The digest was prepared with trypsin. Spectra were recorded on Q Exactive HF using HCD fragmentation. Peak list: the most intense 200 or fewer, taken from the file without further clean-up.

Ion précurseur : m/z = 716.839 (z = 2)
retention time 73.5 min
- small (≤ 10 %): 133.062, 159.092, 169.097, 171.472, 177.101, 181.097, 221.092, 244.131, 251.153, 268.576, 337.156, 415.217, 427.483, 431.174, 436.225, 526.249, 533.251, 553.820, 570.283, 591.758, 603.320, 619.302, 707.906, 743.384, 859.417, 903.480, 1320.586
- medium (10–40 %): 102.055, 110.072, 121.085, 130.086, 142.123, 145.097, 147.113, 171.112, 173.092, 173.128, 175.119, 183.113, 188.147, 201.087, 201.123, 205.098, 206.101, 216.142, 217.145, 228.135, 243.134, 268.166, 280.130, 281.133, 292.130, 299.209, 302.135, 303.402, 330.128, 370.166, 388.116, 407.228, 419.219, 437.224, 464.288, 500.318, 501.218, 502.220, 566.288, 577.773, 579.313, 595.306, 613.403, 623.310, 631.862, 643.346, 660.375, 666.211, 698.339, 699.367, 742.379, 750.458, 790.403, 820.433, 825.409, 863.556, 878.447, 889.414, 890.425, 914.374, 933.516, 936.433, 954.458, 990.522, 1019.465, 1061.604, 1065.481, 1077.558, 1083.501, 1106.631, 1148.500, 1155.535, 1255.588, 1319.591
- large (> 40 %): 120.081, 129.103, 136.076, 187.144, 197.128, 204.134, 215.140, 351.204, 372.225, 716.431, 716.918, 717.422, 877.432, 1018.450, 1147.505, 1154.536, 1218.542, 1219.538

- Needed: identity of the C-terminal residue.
  K, that is, lysine.

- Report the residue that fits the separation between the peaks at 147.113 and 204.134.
  The distance between the peaks is 57.021, which fits the residue mass of glycine (G), 57.021.

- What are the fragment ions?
  147.113 [y1 +K], 204.134 [y2 +G], 351.204 [y3 +F], 464.288 [y4 +I], 579.313 [y5 +D], 742.379 [y6 +Y], 889.414 [y7 +M(+15.99)], 1018.450 [y8 +E], 1147.505 [y9 +E], 1218.542 [y10 +A], 1319.591 [y11 +T], 215.140 [b2 +IT], 415.217 [b4 +AE], 129.103 [y1-H2O], 130.086 [y1-NH3], 954.458 [y8-CH4SO], 501.218 [y8-NH3++], 1083.501 [y9-CH4SO], 1154.536 [y10-CH4SO], 1255.588 [y11-CH4SO], 197.128 [b2-H2O], 268.166 [b3-H2O], 526.249 [b5-H2O], 187.144 [a2], 145.097 [internal TA-CO], 173.092 [internal TA], 177.101 [internal FG-CO], 201.087 [internal AE], 205.098 [internal FG], 302.135 [internal TAE], 330.128 [internal AEE], 102.055 [Imm-E], 120.081 [Imm-F], 136.076 [Imm-Y], 121.085 [Imm-F isotope], 188.147 [a2 isotope], 216.142 [b2 isotope], 743.384 [y6 isotope], 890.425 [y7 isotope], 1148.500 [y9 isotope], 1155.535 [y10-CH4SO isotope], 1219.538 [y10 isotope], 1320.586 [y11 isotope]

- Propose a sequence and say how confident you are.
    ITAEEM(+15.99)YDIFGK - 99%